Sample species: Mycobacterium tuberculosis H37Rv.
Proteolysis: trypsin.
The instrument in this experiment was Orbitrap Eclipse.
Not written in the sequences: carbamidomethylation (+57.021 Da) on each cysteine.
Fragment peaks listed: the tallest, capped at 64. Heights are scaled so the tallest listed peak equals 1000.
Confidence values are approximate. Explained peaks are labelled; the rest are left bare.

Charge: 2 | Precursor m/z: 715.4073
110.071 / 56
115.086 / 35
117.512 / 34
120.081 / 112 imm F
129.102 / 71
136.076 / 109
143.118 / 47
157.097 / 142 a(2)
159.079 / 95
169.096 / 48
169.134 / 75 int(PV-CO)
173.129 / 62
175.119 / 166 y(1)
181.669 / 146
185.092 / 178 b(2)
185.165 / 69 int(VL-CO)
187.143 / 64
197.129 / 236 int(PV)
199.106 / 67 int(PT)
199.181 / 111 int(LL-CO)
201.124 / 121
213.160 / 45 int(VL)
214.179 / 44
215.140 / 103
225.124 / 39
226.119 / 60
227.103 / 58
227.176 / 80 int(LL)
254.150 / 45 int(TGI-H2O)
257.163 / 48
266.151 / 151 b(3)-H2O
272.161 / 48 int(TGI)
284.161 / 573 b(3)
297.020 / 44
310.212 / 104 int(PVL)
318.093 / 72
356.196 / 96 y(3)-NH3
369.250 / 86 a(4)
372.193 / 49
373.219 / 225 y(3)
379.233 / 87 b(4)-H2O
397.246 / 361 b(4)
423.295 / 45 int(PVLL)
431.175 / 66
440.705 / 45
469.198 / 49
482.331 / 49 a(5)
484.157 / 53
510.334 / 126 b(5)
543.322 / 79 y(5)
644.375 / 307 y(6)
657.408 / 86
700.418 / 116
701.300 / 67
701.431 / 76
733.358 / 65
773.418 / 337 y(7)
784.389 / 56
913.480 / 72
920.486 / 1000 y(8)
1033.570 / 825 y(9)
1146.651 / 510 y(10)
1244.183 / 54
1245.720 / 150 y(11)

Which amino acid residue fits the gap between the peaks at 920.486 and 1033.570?
Observed 113.084, residue mass 113.084, matched to leucine or isoleucine (L/I).

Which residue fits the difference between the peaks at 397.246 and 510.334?
The observed gap, 113.088, agrees with the residue mass of leucine or isoleucine (L/I), 113.084.

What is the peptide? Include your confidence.
SPVLLFETGIPTR, probability 99%

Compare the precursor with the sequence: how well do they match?
From the calculated m/z, 715.4061, an error of +1.7 ppm follows.

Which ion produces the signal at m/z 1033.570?
For m/z 1033.570, the assignment is y(9): the last 9 residues (LFETGIPTR), charge 1+.

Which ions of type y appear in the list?
y1, y3, y5, y6, y7, y8, y9, y10 and y11.

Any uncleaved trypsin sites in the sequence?
There are none.